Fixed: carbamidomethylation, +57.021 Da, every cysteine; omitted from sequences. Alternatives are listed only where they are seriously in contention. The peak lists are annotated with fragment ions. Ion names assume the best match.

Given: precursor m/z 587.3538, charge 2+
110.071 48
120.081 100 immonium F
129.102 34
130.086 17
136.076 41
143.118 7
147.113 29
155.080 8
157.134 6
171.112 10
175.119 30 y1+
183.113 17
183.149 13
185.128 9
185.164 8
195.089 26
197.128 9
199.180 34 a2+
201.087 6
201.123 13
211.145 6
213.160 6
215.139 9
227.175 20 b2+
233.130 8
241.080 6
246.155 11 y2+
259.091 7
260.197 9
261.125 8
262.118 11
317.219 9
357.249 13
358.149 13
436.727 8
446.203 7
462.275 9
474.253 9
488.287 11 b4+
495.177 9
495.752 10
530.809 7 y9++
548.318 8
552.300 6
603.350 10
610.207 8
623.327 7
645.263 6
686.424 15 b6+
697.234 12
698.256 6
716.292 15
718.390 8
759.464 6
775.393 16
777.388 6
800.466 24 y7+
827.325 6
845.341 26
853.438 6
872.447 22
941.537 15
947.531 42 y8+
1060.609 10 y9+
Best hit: ILFNVVLEAR (99%)
Molecular formula: C55H92N14O14 | Monoisotopic mass: 1172.6917 Da | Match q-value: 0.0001 | Source protein: Protein polybromo-1 (Pbrm1, Q8BSQ9) | Residues: 525-534 | Taxon: Mus musculus | Order not fixed by the main ion series: L7-E8

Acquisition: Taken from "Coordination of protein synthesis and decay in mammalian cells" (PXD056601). Organism of origin: Mus musculus. Proteolysis was carried out with trypsin. The mass spectrometer used was Orbitrap Exploris 480, with HCD as the fragmentation method.